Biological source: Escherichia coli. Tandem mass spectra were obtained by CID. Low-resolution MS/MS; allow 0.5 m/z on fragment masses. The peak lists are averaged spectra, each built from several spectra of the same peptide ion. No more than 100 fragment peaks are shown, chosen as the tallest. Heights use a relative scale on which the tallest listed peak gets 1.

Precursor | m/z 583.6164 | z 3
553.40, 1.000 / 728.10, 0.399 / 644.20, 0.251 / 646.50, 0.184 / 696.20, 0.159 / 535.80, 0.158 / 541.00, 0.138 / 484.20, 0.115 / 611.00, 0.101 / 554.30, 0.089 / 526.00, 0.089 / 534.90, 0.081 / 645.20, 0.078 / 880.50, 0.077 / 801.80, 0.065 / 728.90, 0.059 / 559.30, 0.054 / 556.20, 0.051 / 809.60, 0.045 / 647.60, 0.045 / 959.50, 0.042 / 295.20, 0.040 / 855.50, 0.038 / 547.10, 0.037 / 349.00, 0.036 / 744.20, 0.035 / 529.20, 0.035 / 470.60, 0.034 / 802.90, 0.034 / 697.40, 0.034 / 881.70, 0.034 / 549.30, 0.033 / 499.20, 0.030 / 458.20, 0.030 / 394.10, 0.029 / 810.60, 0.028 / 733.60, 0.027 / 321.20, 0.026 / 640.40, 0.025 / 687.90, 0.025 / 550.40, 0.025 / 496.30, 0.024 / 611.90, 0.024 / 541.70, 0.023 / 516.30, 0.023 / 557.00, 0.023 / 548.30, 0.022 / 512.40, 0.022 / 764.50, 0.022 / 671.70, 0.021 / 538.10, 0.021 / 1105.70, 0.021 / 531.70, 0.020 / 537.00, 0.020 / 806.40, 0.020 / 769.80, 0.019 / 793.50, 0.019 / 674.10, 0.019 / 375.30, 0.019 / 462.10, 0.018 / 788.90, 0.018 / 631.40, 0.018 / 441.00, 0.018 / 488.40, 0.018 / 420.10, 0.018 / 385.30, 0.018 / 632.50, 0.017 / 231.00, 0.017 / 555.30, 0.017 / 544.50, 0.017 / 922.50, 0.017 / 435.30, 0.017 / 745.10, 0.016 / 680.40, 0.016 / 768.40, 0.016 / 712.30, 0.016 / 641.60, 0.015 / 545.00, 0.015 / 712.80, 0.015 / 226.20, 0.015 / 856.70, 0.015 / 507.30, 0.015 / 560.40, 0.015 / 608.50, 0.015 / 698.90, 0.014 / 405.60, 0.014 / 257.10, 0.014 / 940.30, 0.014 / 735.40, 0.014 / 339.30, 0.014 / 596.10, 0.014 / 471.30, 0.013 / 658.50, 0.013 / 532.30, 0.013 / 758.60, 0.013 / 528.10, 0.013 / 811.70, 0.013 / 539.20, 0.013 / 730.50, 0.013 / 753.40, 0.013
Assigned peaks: y5 (559.30), y6 +H (696.20), y7 +L (809.60), y8 +A (880.50), y10 +PQ (1105.70), y10^2+ (553.40), y11^2+ +D (611.00), y12^2+ +A (646.50), y13^2+ +Y (728.10), y14^3+ +M(ox) (534.90), b2 +M(ox)M(ox) (295.20), b3 +Y (458.20), b4 +A (529.20), b5 +D (644.20), b12^2+ (687.90), y5 isotope (560.40), b5 isotope (645.20), y7 isotope (810.60)
Top hit: M(ox)M(ox)YADPQALHALLDK (very high, 99%)
Molecular formula: C76H121N19O24S2
Explained intensity: 53%
Bond coverage: 10 of 14
Protein: Uroporphyrinogen decarboxylase (hemE, P29680)
Species: Escherichia coli